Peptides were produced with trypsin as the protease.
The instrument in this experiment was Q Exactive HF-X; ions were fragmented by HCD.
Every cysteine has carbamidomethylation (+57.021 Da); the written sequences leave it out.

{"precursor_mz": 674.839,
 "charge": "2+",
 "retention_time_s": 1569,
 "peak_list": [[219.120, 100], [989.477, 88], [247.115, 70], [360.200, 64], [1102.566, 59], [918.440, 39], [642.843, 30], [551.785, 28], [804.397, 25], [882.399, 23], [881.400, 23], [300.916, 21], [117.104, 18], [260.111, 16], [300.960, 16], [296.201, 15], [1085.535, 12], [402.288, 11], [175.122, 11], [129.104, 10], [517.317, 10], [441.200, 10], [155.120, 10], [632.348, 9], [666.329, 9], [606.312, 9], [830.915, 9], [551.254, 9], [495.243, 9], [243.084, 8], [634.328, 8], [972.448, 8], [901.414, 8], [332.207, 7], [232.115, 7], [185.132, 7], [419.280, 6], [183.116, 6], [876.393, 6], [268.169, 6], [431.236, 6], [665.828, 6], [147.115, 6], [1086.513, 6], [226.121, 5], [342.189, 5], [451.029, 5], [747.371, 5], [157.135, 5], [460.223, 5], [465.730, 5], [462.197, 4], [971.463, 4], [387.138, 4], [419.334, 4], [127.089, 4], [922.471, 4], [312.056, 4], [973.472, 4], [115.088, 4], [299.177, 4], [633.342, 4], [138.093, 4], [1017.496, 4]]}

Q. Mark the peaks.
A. 175.122 (y(1)+ +R); 402.288 (y(3)+ +KV); 517.317 (y(4)+ +D); 632.348 (y(5)+ +D); 747.371 (y(6)+ +D); 804.397 (y(7)+ +G); 918.440 (y(8)+ +N); 989.477 (y(9)+ +A); 495.243 (y(9)++); 1102.566 (y(10)+ +I); 551.785 (y(10)++); 247.115 (b(2)+ +M(ox)V); 360.200 (b(3)+ +I); 431.236 (b(4)+ +A); 901.414 (y(8)-NH3+); 971.463 (y(9)-H2O+); 972.448 (y(9)-NH3+); 1085.535 (y(10)-NH3+); 183.116 (b(2)-CH4SO+); 296.201 (b(3)-CH4SO+); 342.189 (b(3)-H2O+); 219.120 (a(2)+); 332.207 (a(3)+); 642.843 (precursor-CH4SO++); 665.828 (precursor-H2O++); 666.329 (precursor-NH3++); 157.135 (int. IA-CO); 185.132 (int. IA); 299.177 (int. IAN)

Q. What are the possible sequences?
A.
- M(ox)VIANGDDDKVR [99%]